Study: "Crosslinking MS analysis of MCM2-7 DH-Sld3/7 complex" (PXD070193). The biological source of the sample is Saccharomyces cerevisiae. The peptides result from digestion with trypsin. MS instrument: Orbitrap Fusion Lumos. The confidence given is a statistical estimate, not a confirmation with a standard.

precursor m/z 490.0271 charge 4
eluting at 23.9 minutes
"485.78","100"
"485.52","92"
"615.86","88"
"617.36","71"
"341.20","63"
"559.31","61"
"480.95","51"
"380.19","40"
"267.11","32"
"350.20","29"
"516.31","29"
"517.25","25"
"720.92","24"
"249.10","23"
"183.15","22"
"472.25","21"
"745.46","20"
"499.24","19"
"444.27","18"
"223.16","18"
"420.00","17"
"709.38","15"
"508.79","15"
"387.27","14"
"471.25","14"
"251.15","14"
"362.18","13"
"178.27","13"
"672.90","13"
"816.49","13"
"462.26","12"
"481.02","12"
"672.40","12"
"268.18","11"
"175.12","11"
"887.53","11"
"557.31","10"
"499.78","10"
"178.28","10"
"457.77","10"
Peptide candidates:
- EHIHPIITEAAKTELVR (prob. 0.99)
Chemical formula: C87H145N25O26 | Mass error: +0.0 ppm | Intensity explained: 80% | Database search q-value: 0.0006 | Protein match: DNA replication licensing factor MCM4 (MCM4, P30665) | Residues: 756-772 | Species: Saccharomyces cerevisiae | Measured neutral mass: 1956.079 Da
Peaks accounted for: y1 175.12 | internal HI-CO 223.16 | b2-H2O 249.10 | internal HI 251.15 | b2 267.11 | b3-H2O 362.18 | b3 380.19 | y3 387.27 | y8^2 444.27 | y16^4 457.77 | b8-H2O^2 462.26 | y13^3 480.95 | parent-H2O^4 485.52 | parent-NH3^4 485.78 | b4-H2O 499.24 | y9-H2O^2 499.78 | y9^2 508.79 | y4 516.31 | b4 517.25 | y10^2 559.31 | y11^2 615.86 | y5 617.36 | y12^2 672.40 | y12^2+i 672.90 | b6-H2O 709.38 | y13^2 720.92 | y6 745.46 | y7 816.49 | y8 887.53